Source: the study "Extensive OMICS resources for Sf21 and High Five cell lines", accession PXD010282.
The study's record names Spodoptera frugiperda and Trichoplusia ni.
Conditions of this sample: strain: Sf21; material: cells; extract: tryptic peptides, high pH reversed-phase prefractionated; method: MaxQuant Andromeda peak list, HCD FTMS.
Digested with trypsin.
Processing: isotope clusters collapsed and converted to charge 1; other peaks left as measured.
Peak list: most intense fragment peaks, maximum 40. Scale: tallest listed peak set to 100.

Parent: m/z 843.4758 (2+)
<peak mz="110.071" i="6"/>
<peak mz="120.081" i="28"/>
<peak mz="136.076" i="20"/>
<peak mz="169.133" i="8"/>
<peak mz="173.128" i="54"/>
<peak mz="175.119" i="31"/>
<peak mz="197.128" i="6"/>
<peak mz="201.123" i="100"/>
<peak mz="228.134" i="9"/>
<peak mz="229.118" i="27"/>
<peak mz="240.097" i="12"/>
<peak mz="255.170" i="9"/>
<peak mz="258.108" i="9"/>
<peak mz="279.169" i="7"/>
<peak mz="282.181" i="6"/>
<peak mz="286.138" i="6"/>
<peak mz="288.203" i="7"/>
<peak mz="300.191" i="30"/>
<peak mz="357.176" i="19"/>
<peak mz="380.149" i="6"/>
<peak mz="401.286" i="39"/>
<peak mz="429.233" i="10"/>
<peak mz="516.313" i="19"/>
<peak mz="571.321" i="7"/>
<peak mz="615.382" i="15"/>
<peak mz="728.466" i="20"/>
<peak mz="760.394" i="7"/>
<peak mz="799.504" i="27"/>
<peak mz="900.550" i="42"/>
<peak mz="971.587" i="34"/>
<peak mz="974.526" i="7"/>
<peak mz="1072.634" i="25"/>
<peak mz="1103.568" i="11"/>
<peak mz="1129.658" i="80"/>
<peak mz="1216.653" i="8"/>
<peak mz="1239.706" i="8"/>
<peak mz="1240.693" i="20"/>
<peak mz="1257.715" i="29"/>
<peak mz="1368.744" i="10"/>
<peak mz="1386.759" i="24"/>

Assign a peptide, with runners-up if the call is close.
#1 SLVEQGTATALVDLLR: 99%

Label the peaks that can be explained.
[(173.128, "a2"), (175.119, "y1"), (201.123, "b2"), (229.118, "internal VE"), (240.097, "internal EQ-H2O"), (258.108, "internal EQ"), (282.181, "b3-H2O"), (288.203, "y2"), (300.191, "b3"), (357.176, "internal VEQ"), (401.286, "y3"), (429.233, "b4"), (516.313, "y4"), (615.382, "y5"), (728.466, "y6"), (799.504, "y7"), (900.550, "y8"), (971.587, "y9"), (1072.634, "y10"), (1129.658, "y11"), (1239.706, "y12-H2O"), (1240.693, "y12-NH3"), (1257.715, "y12"), (1368.744, "y13-H2O"), (1386.759, "y13")]

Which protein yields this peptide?
Armadillo repeat-containing protein 8 (LOC118272730, A0A9R0DLY3, Spodoptera frugiperda), residues 92 to 107; number of other genes with the same peptide: 1.

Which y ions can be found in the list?
y1, y2, y3, y4, y5, y6, y7, y8, y9, y10, y11, y12 and y13.

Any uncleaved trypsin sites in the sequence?
The peptide contains none.